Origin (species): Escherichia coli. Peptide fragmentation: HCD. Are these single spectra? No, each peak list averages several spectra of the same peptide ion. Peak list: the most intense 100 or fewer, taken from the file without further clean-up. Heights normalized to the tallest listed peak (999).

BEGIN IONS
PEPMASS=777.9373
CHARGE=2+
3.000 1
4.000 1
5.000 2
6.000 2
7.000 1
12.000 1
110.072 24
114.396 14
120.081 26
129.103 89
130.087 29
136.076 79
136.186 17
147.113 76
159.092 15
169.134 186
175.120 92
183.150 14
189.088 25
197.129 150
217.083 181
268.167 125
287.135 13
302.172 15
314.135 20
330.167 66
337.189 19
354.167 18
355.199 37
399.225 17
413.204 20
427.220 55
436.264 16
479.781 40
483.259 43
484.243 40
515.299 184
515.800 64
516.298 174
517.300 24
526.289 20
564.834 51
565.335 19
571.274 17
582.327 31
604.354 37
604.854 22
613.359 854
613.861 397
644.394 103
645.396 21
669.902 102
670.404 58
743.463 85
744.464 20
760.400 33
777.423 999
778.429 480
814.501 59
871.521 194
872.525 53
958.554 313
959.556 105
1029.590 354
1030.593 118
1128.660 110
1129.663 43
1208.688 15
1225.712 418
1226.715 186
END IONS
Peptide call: TDIPVASGAVKPLMR
Estimated confidence: 99%
PTMs: none | Chemical formula: C68H119N19O20S | Monoisotopic mass: 1553.8599 Da | Bond coverage: 10 of 14
Identified fragments: 169.134 (internal-PV-CO), 175.120 (y(1)), 189.088 (a(2)), 197.129 (internal-PV), 217.083 (b(2)), 268.167 (internal-PVA), 287.135 (internal-ASGA), 302.172 (a(3)), 330.167 (b(3)), 355.199 (internal-PVAS), 399.225 (a(4)), 427.220 (b(4)), 436.264 (y(8)++), 479.781 (y(9)++), 483.259 (internal-PVASGA), 515.299 (y(10)++), 515.800 (y(10)++ isotope), 526.289 (b(5)), 564.834 (y(11)++), 565.335 (y(11)++ isotope), 604.354 (y(12)-H2O++), 604.854 (y(12)-H2O++ isotope), 613.359 (y(12)++), 613.861 (y(12)++ isotope), 644.394 (y(5)), 645.396 (y(5) isotope), 669.902 (y(13)++), 670.404 (y(13)++ isotope), 743.463 (y(6)), 744.464 (y(6) isotope), 814.501 (y(7)), 871.521 (y(8)), 872.525 (y(8) isotope), 958.554 (y(9)), 959.556 (y(9) isotope), 1029.590 (y(10)), 1030.593 (y(10) isotope), 1128.660 (y(11)), 1129.663 (y(11) isotope), 1208.688 (y(12)-NH3), 1225.712 (y(12)), 1226.715 (y(12) isotope)